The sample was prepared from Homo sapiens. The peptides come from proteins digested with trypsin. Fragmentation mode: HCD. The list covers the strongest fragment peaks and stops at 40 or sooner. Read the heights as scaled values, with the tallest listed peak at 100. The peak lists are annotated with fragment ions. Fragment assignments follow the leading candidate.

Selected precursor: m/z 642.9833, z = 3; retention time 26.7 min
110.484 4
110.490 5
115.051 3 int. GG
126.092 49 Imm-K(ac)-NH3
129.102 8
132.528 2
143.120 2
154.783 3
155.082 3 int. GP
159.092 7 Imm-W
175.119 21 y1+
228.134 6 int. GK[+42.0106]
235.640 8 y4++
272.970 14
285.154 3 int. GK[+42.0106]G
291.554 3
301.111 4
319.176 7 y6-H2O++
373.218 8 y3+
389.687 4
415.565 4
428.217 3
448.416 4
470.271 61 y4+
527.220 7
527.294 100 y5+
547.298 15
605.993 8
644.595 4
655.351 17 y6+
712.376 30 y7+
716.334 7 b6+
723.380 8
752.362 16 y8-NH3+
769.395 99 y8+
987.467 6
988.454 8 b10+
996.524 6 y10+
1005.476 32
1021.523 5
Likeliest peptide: KTWGQDAGSGK[+42.0106]GGQGPPTR, probability 0.99
Mods: acetylation on K11
Monoisotopic mass: 1925.9344 Da
Intensity explained: 76%
Source protein: E3 ubiquitin-protein ligase Jade-2 (JADE2, Q9NQC1)
Residues: 627-645
Species: Homo sapiens